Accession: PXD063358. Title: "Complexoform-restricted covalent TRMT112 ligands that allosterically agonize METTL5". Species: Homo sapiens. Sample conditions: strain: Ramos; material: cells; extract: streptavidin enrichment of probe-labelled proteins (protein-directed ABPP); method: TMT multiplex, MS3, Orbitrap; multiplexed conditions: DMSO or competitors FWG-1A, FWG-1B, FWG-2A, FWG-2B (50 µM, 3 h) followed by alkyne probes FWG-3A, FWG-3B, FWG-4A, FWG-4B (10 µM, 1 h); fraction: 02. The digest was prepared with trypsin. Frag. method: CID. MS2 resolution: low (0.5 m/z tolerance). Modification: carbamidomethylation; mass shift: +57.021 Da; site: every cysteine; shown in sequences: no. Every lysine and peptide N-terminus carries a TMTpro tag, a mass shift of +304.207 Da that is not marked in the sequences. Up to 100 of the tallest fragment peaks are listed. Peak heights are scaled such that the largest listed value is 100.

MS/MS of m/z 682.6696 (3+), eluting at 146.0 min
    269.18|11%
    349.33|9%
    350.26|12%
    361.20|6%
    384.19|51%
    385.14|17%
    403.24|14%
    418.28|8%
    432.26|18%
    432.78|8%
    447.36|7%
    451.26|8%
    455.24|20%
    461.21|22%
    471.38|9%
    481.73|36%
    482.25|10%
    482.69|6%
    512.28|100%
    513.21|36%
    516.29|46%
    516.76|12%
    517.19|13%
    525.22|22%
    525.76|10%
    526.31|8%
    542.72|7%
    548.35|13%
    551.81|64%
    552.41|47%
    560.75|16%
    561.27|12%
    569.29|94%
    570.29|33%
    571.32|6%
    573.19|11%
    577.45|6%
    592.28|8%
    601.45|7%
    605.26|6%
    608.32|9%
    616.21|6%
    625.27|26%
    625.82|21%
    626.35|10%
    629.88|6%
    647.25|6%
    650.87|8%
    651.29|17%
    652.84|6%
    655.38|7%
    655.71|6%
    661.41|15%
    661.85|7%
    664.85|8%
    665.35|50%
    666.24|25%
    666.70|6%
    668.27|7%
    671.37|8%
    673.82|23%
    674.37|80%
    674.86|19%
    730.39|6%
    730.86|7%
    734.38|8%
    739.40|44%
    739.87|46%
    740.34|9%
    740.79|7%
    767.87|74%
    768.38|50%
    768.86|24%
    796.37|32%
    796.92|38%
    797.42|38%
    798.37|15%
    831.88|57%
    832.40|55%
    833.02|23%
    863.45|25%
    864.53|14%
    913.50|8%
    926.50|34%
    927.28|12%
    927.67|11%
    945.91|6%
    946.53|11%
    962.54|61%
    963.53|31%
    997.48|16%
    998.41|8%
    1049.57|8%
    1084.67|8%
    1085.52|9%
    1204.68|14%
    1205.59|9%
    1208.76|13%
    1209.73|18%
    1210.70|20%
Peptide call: AATGEEVSAEDLGGADLH
Assignment confidence: 0.99
Modifications: only the fixed ones; Monoisotopic mass: 2044.9874 Da; Precursor mass error: -0.2 ppm; Share of listed intensity explained: 49%; Backbone bonds with an ion: 15 of 17; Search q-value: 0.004; Source protein: Methylcrotonoyl-CoA carboxylase beta chain, mitochondrial (MCCC2, Q9HCC0); Position in protein: 249-266; Organism: Homo sapiens; Observed mass: 2044.987 Da; Specificity: one end was not made by the enzyme; Residues whose order the peaks leave open: A1-A2, D11-L12
What each peak is: 269.18 (y2), 384.19 (y3), 385.14 (y3 isotope), 447.36 (b2), 455.24 (y4), 512.28 (y5), 513.21 (y5 isotope), 542.72 (y11^2), 548.35 (b3), 551.81 (b9-H2O^2), 560.75 (b9^2), 569.29 (y6), 570.29 (y6 isotope), 577.45 (a4), 592.28 (y12^2), 605.26 (b4), 625.27 (b10^2), 673.82 (b11-H2O^2), 730.39 (b12-H2O^2), 734.38 (b5), 739.87 (b12^2), 767.87 (b13^2), 796.37 (b14^2), 797.42 (y8), 798.37 (y8 isotope), 831.88 (b15^2), 863.45 (b6), 864.53 (b6 isotope), 926.50 (y9), 945.91 (b17^2), 962.54 (b7), 963.53 (b7 isotope), 997.48 (y10), 998.41 (y10 isotope), 1049.57 (b8)